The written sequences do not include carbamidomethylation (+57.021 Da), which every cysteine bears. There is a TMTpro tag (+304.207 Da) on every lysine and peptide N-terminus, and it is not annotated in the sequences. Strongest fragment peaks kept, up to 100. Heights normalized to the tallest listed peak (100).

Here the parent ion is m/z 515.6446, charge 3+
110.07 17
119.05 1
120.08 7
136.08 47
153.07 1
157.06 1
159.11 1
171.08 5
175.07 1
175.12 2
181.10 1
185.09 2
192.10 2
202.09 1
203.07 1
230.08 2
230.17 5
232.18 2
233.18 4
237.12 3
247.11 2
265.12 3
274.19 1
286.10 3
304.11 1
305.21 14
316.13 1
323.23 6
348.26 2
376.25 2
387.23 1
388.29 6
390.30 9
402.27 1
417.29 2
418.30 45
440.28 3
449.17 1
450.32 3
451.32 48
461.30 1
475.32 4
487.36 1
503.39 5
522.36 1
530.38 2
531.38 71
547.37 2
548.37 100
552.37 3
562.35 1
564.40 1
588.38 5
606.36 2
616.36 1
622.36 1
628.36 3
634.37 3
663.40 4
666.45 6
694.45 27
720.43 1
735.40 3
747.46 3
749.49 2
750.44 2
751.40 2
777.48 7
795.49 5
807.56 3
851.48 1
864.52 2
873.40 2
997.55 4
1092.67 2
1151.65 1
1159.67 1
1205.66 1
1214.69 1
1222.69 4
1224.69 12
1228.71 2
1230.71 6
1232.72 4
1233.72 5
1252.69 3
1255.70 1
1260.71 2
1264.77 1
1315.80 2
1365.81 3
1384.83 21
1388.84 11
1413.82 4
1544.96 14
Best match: LIYTSDPK
Match confidence: 0.99
Modifications: only the fixed ones | Monoisotopic mass: 1543.9107 Da | Share of listed intensity explained: 64% | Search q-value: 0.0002 | Observed mass: 1543.912 Da
Identified fragments: {"y2": 548.37, "b2": 531.38, "y1": 451.32, "Y immonium": 136.08, "b1": 418.30, "b3": 694.45, "cleaved tag": 305.21, "a1": 390.30, "b4-H2O": 777.48, "a3": 666.45, "a2": 503.39, "b4": 795.49, "b6": 997.55, "y3": 663.40, "int(TSD-H2O)": 286.10, "int(YT-CO)": 237.12, "int(YT)": 265.12, "int(YT-H2O)": 247.11, "y4": 750.44, "b5-H2O": 864.52, "int(TSD)": 304.11, "y5": 851.48, "int(SD)": 203.07, "int(SD-CO)": 175.07}

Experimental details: The sample analysed here came from Rattus norvegicus. Recorded for this sample: material: hippocampus; time: aged (70 weeks old at start); tmt mix: ethanol gavage and water gavage rats; fraction: 12. Digested with trypsin. The mass spectrometer used for acquisition was Q Exactive HF.